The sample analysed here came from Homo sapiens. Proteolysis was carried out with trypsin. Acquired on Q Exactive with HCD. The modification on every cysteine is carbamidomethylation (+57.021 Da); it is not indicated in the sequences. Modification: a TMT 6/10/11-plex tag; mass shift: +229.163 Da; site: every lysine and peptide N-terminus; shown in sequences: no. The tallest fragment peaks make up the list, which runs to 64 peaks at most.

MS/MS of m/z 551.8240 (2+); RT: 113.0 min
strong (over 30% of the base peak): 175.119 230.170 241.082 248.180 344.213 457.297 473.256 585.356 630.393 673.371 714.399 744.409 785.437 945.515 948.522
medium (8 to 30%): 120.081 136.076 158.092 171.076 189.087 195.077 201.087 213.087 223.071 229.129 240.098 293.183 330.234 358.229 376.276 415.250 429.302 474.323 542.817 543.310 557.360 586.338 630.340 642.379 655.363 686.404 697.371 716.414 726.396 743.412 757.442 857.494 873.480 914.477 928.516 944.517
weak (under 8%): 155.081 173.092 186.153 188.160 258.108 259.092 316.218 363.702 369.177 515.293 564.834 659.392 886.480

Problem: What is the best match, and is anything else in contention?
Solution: QDLSAIAR (99%)

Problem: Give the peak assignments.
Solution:
y1-17 158.09
y1 175.12
y2-17 229.13
cleaved tag 230.17
a1 330.23
b1 358.23
b2 473.26
precursor-18(2+) 542.82
precursor-17(2+) 543.31
b3 586.34
y6 630.39
b4-18 655.36
b4 673.37
a5 716.41
b5-18 726.40
b5 744.41
b6 857.49

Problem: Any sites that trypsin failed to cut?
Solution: It has none.